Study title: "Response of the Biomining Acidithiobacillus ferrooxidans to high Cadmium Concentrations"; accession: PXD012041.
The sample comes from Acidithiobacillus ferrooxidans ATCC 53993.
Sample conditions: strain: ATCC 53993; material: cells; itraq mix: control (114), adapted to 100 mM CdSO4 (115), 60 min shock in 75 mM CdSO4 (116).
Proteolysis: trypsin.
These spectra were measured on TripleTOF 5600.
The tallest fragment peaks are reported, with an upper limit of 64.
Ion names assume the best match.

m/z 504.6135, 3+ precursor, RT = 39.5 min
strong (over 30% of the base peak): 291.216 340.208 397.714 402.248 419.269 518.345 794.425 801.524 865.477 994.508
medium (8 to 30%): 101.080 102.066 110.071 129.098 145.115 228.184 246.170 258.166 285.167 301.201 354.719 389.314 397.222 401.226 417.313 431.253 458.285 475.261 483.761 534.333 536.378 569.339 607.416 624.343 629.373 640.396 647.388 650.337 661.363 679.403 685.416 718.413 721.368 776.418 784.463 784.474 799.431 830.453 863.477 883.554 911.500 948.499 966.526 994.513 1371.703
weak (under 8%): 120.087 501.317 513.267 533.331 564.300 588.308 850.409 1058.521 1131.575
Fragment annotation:
y1 291.22
b3^2 340.21
a1 389.31
b4^2 397.71
y2-NH3 402.25
b1 417.31
y2 419.27
y3-NH3 501.32
y3 518.35
a2 536.38
y4-H2O 629.37
y4 647.39
b3 679.40
y5 718.41
b4-H2O 776.42
b4 794.43
b5 865.48
b6 994.51
Sequence: (+144.10)-K(+144.10)FDDAEVQK(+144.10)
Conf.: very high
Other candidates: none
PTMs: an iTRAQ 4-plex tag on the N-terminus, an iTRAQ 4-plex tag on K1 and an iTRAQ 4-plex tag on K9 | Elemental formula: C59[13C]9H110N15[15N]3O20 | Calculated monoisotopic mass: 1510.8357 Da | Mass error: -11.2 ppm | Intensity explained: 54% | Bond coverage: 7 of 8 | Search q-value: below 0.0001 | Protein: Chaperone protein DnaK (dnaK, B5ENA3) | Taxon: Acidithiobacillus ferrooxidans | Stretches of unproven order: F2-D3